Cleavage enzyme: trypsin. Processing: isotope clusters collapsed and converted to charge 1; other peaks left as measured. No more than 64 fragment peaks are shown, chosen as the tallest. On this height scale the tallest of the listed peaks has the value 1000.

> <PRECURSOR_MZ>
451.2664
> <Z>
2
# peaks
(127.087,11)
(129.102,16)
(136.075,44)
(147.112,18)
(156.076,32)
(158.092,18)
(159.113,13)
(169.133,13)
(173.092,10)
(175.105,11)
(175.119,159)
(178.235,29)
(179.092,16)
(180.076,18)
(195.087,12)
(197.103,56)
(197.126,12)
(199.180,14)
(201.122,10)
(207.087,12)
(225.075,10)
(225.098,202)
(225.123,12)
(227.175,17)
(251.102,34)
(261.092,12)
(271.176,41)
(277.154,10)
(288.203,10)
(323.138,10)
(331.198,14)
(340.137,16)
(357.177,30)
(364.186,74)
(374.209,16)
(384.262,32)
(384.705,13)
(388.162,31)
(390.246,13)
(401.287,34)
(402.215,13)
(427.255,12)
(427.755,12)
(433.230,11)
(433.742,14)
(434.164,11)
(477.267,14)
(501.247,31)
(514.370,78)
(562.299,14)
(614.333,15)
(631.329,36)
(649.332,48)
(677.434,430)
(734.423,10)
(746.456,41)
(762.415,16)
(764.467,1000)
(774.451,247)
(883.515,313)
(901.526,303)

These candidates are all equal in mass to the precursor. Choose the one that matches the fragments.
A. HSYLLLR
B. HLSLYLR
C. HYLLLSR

A
A count of matched b and y ions gives 10 for A, 4 for B and 2 for C.

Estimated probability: 99%
Fragment assignments: 175.119 -> y_1; 288.203 -> y_2; 401.287 -> y_3; 514.370 -> y_4; 677.434 -> y_5; 764.467 -> y_6; 225.098 -> b_2; 388.162 -> b_3; 501.247 -> b_4; 614.333 -> b_5; 158.092 -> y_1-NH3; 271.176 -> y_2-NH3; 384.262 -> y_3-NH3; 746.456 -> y_6-H2O; 207.087 -> b_2-H2O; 197.103 -> a_2; 901.526 -> precursor; 199.180 -> int(LL-CO); 227.175 -> int(LL); 251.102 -> int(SY); 277.154 -> int(YL); 364.186 -> int(SYL); 477.267 -> int(SYLL); 136.075 -> Imm-Y